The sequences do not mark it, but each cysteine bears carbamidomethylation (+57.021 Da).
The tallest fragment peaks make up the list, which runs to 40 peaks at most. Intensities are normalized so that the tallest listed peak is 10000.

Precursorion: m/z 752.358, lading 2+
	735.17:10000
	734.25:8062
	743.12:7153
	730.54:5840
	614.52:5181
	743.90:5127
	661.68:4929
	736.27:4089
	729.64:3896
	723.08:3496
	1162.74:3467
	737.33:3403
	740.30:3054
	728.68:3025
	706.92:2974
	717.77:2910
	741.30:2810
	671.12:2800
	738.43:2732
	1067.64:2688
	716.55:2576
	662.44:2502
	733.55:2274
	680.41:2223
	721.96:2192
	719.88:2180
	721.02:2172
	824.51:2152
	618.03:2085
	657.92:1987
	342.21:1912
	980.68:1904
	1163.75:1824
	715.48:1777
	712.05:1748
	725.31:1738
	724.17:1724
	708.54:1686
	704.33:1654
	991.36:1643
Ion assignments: 342.21 = y2 +CY; 680.41 = y5 +PLK; 980.68 = y8 +GSR; 1067.64 = y9 +S; 614.52 = y10++ +C; 671.12 = y11++ +L; 824.51 = b7; 1162.74 = b10 +PLK; 743.12 = prec-H2O++; 1163.75 = b10 isotope
Suggested sequence: YLCSGSRPLKCY 99%
Modifications: only the fixed ones | Elemental formula: C65H102N18O19S2 | Monoisotopic mass: 1502.7010 Da | Bond coverage: 6 of 11 | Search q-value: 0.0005 | From protein: Keratin-associated protein 24-1 (KRTAP24-1, Q3LI83) | Organism: Homo sapiens | Neutral mass: 1502.701 Da | Residues whose order the peaks leave open: G5-R7, P8-K10, C11-Y12

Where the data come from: In terms of species, the sample is from Homo sapiens. Conditions of this sample: strain: HEK293T; material: nuclear extract; extract: Strep-Tactin pull-down. The proteins underwent trypsin digestion. Spectra were acquired by CID fragmentation; the instrument was Orbitrap Fusion Lumos. Low-resolution MS/MS; allow 0.5 m/z on fragment masses.